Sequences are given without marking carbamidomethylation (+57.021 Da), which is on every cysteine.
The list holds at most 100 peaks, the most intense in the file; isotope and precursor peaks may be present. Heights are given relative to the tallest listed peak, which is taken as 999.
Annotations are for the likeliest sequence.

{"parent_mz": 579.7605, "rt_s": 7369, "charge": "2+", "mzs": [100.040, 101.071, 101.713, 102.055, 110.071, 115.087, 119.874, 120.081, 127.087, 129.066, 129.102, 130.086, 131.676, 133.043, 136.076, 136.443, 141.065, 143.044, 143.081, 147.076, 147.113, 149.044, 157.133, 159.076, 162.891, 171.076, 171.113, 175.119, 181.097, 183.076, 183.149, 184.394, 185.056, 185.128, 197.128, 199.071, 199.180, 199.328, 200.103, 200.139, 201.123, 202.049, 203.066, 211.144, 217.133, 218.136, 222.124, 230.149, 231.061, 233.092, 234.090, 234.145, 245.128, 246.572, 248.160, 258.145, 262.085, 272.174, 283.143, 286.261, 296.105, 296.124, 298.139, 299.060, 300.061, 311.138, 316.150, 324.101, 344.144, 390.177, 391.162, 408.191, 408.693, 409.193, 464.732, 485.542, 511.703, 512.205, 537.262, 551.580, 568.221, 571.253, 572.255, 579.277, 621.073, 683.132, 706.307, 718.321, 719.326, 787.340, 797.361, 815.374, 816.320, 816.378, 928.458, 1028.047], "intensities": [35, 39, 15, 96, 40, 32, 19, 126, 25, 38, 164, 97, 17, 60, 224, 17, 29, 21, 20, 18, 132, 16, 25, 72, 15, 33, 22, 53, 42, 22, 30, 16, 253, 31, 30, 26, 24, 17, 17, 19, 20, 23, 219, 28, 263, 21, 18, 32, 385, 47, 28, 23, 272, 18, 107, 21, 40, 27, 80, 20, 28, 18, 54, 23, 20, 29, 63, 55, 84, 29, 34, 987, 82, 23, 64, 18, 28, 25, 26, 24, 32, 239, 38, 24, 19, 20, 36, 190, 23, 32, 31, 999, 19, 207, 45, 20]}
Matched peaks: imm. F 120.081, y1-H2O 129.102, y1-NH3 130.086, imm. C(cam) 133.043, imm. Y 136.076, y1 147.113, int(LP-CO) 183.149, a2 203.066, int(LP) 211.144, int(PF-CO) 217.133, int(PF-CO) isotope 218.136, y2-H2O 230.149, b2 231.061, int(CT-CO) 234.090, int(PF) 245.128, y2 248.160, int(CT) 262.085, int(FY-CO) 283.143, int(YC-CO) 296.105, int(FY) 311.138, a3 316.150, int(YC) 324.101, b3 344.144, y3-H2O 390.177, y3-NH3 391.162, y3 408.191, y3 isotope 409.193, y7++ 464.732, int(PFYC) 568.221, y4 571.253, y4 isotope 572.255, y5 718.321, y5 isotope 719.326, y6-H2O 797.361, y6 815.374, y6 isotope 816.378, y7 928.458
Best candidate: DDLPFYCTK
Estimated probability: 0.99
Modified residues: only the fixed ones; Theoretical neutral mass: 1157.5063 Da; Explained intensity: 74%; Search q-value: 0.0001; Neutral mass: 1157.506 Da

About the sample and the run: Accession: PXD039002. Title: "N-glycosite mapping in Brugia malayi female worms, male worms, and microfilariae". Species: Brugia malayi. Experimental condition: material: whole worms; time: adult male; treatment: PNGase F deglycosylation in 18O water; extract: total tryptic peptides (no enrichment). Digestion protease: trypsin. The instrument was Q Exactive.